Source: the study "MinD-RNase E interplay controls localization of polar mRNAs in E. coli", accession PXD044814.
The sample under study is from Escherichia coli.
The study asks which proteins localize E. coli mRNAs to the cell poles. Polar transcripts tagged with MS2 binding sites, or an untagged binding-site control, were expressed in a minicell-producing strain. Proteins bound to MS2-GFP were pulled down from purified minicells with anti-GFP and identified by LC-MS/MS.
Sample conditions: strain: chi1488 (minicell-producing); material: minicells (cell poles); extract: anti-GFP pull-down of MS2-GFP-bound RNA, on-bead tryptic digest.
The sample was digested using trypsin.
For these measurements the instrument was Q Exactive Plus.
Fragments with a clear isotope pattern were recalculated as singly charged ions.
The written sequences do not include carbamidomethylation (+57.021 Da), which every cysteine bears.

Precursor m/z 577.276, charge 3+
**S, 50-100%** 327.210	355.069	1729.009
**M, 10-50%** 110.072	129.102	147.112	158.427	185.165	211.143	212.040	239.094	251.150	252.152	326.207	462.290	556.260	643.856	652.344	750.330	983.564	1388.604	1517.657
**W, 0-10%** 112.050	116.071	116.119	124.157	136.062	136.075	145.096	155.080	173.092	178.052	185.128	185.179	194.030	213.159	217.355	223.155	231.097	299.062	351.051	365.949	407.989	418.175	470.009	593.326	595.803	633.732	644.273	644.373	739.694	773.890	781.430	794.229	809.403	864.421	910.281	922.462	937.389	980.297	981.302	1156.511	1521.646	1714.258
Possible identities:
  VIETMYETGKDMNAK (90%)
Modified residues: none
Elemental formula: C73H120N18O26S2
Share of listed intensity explained: 18%
Backbone bonds with an ion: 4 of 14
Peak labels: a2 = 185.165; y1-H2O = 129.102; y13 = 1517.657; y12 = 1388.604; y1 = 147.112; y13-H2O(2+) = 750.330; b2 = 213.159; imm. Y = 136.075; y8 = 864.421